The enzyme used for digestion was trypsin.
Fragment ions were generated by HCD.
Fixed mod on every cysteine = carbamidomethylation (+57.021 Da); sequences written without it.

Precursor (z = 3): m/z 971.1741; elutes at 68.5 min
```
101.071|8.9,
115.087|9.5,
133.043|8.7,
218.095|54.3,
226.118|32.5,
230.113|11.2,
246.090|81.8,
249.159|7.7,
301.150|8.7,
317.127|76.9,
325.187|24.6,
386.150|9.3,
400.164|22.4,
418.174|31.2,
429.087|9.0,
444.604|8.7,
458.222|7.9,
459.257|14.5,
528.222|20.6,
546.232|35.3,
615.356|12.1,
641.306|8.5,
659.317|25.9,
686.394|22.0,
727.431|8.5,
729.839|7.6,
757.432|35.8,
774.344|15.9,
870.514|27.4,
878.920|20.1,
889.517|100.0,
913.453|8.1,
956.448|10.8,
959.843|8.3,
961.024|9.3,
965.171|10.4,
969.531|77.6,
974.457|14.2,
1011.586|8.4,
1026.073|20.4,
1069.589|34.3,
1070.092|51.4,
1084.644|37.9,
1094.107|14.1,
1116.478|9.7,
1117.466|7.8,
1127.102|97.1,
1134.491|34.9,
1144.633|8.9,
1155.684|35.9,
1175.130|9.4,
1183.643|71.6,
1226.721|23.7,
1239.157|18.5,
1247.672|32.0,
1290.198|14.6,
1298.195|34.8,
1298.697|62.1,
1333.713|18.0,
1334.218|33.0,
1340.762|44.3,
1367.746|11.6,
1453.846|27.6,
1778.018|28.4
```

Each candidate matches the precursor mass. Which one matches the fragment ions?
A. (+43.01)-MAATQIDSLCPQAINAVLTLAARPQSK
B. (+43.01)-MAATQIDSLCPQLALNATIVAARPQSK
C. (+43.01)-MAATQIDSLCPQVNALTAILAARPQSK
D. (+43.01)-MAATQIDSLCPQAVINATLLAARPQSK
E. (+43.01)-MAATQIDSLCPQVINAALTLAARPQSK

(E)
Totals of matched b and y ions: 24 for A, 22 for B, 26 for C, 25 for D and 29 for E.

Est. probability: 0.99
Marked peaks: 101.071 -> Q immonium, 133.043 -> C(cam) immonium, 218.095 -> a2, 226.118 -> internal PQ, 230.113 -> internal TQ, 246.090 -> b2, 301.150 -> internal ATQ, 317.127 -> b3, 325.187 -> internal PQV, 386.150 -> internal CPQ, 400.164 -> b4-H2O, 418.174 -> b4, 458.222 -> internal TQID, 459.257 -> y4, 528.222 -> b5-H2O, 546.232 -> b5, 615.356 -> y5, 641.306 -> b6-H2O, 659.317 -> b6, 686.394 -> y6, 727.431 -> y14(2+), 757.432 -> y7, 774.344 -> b7, 870.514 -> y8, 889.517 -> y17(2+), 956.448 -> b9-H2O, 961.024 -> y18-NH3(2+), 965.171 -> precursor-H2O(3+), 969.531 -> y18(2+), 974.457 -> b9, 1026.073 -> y19(2+), 1069.589 -> y20(2+), 1070.092 -> y20(2+) M+1, 1084.644 -> y10, 1116.478 -> b10-H2O, 1117.466 -> b10-NH3, 1127.102 -> y21(2+), 1134.491 -> b10, 1155.684 -> y11, 1175.130 -> y22-NH3(2+), 1183.643 -> y22(2+), 1226.721 -> y12, 1239.157 -> y23-NH3(2+), 1247.672 -> y23(2+), 1298.195 -> y24(2+), 1298.697 -> y24(2+) M+1, 1333.713 -> y25(2+), 1334.218 -> y25(2+) M+1, 1340.762 -> y13, 1453.846 -> y14, 1778.018 -> y17